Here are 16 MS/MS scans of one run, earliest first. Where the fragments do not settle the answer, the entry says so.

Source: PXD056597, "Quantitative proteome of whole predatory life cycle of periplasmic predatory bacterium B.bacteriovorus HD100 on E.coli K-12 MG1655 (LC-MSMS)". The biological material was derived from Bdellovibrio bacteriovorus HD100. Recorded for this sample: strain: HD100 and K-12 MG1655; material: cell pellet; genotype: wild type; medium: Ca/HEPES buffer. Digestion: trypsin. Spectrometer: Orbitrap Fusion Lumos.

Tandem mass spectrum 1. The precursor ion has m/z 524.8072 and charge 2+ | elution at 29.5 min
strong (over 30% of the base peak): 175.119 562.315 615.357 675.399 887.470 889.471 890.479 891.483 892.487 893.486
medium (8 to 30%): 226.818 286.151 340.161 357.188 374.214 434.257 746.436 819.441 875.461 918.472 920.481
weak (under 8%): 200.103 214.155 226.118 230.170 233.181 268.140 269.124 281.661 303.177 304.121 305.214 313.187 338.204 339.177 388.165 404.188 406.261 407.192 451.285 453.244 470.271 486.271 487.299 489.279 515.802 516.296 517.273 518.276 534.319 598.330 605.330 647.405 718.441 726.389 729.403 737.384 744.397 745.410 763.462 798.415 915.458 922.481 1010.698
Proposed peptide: no reliable match

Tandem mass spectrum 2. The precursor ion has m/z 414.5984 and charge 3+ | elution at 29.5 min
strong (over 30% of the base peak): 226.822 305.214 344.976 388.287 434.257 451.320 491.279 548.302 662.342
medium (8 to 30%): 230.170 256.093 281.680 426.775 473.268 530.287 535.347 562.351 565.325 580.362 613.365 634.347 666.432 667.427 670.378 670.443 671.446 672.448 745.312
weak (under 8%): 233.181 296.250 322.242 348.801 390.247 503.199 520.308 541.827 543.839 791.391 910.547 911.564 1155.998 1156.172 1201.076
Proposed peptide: unidentified

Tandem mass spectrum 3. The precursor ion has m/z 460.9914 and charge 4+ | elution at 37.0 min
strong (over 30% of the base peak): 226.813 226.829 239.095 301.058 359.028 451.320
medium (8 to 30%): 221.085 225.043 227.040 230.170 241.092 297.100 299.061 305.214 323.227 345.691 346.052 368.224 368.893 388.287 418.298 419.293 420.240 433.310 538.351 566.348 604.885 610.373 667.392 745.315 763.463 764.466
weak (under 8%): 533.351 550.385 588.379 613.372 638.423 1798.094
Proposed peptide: none found

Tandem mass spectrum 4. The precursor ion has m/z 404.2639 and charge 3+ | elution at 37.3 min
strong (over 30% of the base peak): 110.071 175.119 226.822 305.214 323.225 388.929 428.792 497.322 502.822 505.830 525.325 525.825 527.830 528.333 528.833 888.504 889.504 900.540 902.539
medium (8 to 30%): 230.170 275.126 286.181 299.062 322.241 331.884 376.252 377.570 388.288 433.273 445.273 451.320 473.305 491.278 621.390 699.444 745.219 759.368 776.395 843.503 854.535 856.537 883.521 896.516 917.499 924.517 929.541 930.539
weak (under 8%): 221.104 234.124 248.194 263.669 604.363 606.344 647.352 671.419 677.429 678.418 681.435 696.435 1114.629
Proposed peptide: unidentified

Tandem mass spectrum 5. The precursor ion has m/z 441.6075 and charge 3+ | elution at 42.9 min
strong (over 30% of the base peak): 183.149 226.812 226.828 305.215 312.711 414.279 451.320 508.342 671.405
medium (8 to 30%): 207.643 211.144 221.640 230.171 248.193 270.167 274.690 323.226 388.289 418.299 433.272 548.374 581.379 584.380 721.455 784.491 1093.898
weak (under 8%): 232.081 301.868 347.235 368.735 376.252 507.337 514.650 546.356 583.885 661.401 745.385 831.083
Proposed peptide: none found

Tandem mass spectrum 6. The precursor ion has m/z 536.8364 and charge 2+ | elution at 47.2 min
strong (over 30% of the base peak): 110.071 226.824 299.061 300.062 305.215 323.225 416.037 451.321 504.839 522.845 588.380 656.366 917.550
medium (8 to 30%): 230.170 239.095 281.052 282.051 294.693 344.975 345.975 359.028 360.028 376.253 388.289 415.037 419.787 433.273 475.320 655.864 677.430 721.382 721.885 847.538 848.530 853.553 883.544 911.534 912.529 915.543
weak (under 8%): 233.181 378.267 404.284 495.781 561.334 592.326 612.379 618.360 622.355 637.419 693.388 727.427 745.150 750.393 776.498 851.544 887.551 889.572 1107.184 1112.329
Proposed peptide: unassigned

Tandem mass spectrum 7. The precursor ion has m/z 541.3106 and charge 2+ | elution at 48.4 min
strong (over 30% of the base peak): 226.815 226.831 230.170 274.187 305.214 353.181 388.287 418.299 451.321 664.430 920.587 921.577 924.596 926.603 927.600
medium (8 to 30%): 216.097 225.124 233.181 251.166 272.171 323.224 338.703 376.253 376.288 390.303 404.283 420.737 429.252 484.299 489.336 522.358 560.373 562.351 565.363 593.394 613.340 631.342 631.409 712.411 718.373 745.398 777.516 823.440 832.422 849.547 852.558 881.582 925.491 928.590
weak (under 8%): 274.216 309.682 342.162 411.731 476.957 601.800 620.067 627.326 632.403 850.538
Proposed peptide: no reliable match

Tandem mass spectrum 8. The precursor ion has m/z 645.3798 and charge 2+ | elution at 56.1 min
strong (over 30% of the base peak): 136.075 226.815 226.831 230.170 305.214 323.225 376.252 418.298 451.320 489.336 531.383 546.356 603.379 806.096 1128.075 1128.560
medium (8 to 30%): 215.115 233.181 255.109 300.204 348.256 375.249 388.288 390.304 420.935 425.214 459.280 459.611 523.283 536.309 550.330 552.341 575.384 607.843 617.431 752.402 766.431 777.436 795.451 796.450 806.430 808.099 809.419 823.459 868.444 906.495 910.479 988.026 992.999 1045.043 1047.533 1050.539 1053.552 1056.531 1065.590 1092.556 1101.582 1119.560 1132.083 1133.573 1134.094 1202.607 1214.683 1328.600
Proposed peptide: no reliable match

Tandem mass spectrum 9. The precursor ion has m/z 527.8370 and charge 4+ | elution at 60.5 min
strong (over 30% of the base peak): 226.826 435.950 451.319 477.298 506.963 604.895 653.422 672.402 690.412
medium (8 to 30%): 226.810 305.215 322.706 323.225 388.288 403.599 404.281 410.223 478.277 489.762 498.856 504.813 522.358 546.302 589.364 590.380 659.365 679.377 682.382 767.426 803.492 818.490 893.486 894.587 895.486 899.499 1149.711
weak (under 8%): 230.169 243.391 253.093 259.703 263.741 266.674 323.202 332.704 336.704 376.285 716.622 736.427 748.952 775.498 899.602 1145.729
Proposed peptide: [TMTpro]-VQGTLPPDK[TMTpro]LK[TMTpro]
Match confidence: 0.99
Error: +0.1 ppm | Intensity explained: 41% | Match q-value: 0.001 | From protein: Pseudouridylate synthase (rsuA2, Q6MLP0) | Taxon: Bdellovibrio bacteriovorus | Residues whose order the peaks leave open: Q2-G3, P7-D8, K9-L10
Fragment assignments:
- y6+++, 435.950
- y6++, 653.422
- y5++, 604.895
- y1, 451.319
- b4, 690.412
- b4-H2O, 672.402
- b1, 404.281
- b5, 803.492
- y3++, 498.856
- b3, 589.364
- y5+++, 403.599
- intact tag, 305.215
- a1, 376.285
- a5, 775.498

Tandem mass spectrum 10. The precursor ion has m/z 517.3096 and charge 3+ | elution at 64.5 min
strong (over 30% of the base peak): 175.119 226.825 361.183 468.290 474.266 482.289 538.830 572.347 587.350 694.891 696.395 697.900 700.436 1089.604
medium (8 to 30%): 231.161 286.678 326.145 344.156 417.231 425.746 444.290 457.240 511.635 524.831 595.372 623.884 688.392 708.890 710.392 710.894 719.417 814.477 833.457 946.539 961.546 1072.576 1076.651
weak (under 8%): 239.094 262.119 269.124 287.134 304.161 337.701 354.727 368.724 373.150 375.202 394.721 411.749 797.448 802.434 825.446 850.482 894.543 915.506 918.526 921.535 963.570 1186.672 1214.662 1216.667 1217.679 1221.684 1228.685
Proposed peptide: [TMTpro]-RQFNLLIGER
Match confidence: 0.99
Error: +0.6 ppm | Intensity explained: 56% | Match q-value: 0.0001 | From protein: Cell shape-determining protein MreB (mreB, Q6MR84) | Taxon: Bdellovibrio bacteriovorus | Residues whose order the peaks leave open: none
Fragment assignments:
- b6++, 538.830
- y1, 175.119
- y4, 474.266
- y5, 587.350
- y3, 361.183
- b5++, 482.289
- y9, 1089.604
- y6, 700.436
- b2-NH3, 572.347
- b4++, 425.746
- y7, 814.477
- y8, 961.546
- y3-NH3, 344.156
- b8++, 623.884
- b4-NH3, 833.457
- b7++, 595.372
- b3-NH3, 719.417
- prec-NH3+++, 511.635
- y4-NH3, 457.240
- b1++, 231.161
- y9-NH3, 1072.576
- b5-NH3, 946.539
- b4-NH3++, 417.231
- b2-NH3++, 286.678
- b6, 1076.651
- y7-NH3, 797.448
- b5, 963.570
- b4, 850.482
- y2-NH3, 287.134
- y2, 304.161
- int. FNL, 375.202
- b3++, 368.724
- int. FN, 262.119

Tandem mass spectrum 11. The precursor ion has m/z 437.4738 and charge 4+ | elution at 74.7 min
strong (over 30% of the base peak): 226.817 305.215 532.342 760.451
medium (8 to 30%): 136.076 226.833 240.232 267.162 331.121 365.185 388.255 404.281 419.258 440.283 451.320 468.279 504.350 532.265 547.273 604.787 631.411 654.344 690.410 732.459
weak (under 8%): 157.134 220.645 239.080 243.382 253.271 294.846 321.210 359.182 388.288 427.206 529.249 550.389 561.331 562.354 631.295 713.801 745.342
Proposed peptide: unknown

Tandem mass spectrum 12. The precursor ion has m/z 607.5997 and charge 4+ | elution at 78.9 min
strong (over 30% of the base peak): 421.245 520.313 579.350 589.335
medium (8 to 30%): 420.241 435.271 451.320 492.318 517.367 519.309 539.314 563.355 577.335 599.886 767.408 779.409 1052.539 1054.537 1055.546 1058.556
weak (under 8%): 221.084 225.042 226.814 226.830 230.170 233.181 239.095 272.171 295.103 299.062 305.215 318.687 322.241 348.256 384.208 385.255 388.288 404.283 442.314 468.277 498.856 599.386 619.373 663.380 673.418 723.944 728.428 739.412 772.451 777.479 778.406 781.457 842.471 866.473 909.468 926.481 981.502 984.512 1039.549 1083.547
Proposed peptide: [TMTpro]-YAPMVDTFSDLK[TMTpro]K[TMTpro]
Match confidence: 0.90
Error: -0.2 ppm | Intensity explained: 16% | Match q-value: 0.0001 | From protein: Shikimate synthase (aroK, Q6MHP6) | Taxon: Bdellovibrio bacteriovorus | Residues whose order the peaks leave open: P3-M4, S9-D10
Fragment assignments:
- b2, 539.314
- b4, 767.408
- y5++, 599.886
- y1, 451.320
- intact tag, 305.215
- y6++, 673.418
- b1, 468.277
- y2++, 442.314
- y3++, 498.856
- y8++, 781.457
- b6, 981.502
- y8-H2O++, 772.451
- a4, 739.412
- y7++, 723.944
- b5, 866.473

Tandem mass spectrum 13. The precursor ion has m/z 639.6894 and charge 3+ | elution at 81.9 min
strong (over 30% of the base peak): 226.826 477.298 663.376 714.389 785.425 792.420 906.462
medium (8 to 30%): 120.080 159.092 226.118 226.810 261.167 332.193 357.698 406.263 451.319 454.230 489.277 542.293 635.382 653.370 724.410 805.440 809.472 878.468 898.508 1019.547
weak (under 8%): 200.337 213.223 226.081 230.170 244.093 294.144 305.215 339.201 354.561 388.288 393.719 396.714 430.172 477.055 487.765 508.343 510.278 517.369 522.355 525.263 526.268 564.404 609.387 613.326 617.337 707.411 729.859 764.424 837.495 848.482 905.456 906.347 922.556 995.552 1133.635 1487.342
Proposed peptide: no confident match

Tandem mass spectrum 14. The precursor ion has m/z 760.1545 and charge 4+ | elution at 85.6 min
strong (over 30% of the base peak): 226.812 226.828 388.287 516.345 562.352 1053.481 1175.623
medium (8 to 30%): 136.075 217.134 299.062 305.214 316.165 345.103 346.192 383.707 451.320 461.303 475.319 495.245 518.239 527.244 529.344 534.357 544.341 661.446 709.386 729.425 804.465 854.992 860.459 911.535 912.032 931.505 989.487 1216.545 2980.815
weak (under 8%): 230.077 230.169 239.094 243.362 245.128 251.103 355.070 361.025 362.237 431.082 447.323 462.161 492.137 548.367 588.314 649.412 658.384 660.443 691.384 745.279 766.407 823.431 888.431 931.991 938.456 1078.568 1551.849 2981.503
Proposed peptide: [TMTpro]-GLSM[Oxidation]GGDDYLTK[TMTpro]PFAMAELQIR
Match confidence: 0.99
Error: -0.7 ppm | Intensity explained: 58% | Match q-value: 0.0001 | From protein: Two component response regulator (ragA, Q6MHZ0) | Taxon: Bdellovibrio bacteriovorus | Residues whose order the peaks leave open: L19-R22
Fragment assignments:
- y10, 1175.623
- b8, 1053.481
- b3, 562.352
- b4, 709.386
- intact tag, 305.214
- b2, 475.319
- imm Y, 136.075
- b3-H2O, 544.341
- y12++, 854.992
- y8, 931.505
- y7, 860.459
- y13++ isotope, 912.032
- y6, 729.425
- int. PFAMA, 518.239
- int. GGDD, 345.103
- b8-CH4SO, 989.487
- int. PF-CO, 217.134
- a3, 534.357
- y4, 529.344
- y13++, 911.535
- int. PFA, 316.165
- y11++, 804.465
- b9, 1216.545
- b7, 938.456
- b6, 823.431
- b12++, 931.991
- b1, 362.237
- y5, 658.384
- y9, 1078.568
- y10++, 588.314
- int. PF, 245.128
- b5, 766.407
- int. GGD, 230.077
- a2, 447.323

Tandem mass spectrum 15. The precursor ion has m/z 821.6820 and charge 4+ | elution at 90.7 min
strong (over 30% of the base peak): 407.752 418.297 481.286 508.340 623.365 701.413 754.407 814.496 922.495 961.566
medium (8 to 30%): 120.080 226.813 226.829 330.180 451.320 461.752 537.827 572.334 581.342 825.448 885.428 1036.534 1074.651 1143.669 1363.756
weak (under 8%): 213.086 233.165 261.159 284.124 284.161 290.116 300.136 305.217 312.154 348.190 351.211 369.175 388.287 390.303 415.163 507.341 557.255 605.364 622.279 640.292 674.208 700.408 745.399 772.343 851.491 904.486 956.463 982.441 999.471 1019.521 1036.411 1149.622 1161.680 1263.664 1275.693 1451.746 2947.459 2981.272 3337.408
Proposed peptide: [TMTpro]-LPGELFISMAPDVGTSTNLNPAMDGK[TMTpro]
Match confidence: 0.99
Error: -4.1 ppm | Intensity explained: 73% | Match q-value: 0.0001 | From protein: Pyruvate dehydrogenase E1 component (ace, Q6MQR6) | Taxon: Bdellovibrio bacteriovorus | Residues whose order the peaks leave open: P2-E4, M9-A10, P11-T15, S16-T17
Fragment assignments:
- b5, 814.496
- y6, 922.495
- b4, 701.413
- y2, 508.340
- b1, 418.297
- b6, 961.566
- y3, 623.365
- y4, 754.407
- imm F, 120.080
- y6++, 461.752
- b8-H2O, 1143.669
- int. FIS-H2O, 330.180
- y7, 1036.534
- y5, 825.448
- b7, 1074.651
- y1, 451.320
- b10, 1363.756
- int. PD, 213.086
- b8, 1161.680
- int. PDV, 312.154
- y6-H2O, 904.486
- int. PGE, 284.124
- int. MAPD, 415.163
- int. LF-CO, 233.165
- y8, 1149.622
- y11, 1451.746
- a1, 390.303
- int. PDVG, 369.175
- int. LF, 261.159
- int. SMA, 290.116
- y9, 1263.664
- y7-NH3, 1019.521
- int. PDVGTS, 557.255
- int. FIS, 348.190
- int. MAP, 300.136

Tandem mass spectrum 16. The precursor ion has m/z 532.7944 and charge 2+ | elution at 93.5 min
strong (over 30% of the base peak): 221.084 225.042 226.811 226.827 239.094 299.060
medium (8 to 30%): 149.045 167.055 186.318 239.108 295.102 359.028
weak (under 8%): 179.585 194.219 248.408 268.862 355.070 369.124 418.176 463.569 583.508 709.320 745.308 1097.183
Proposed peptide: not identified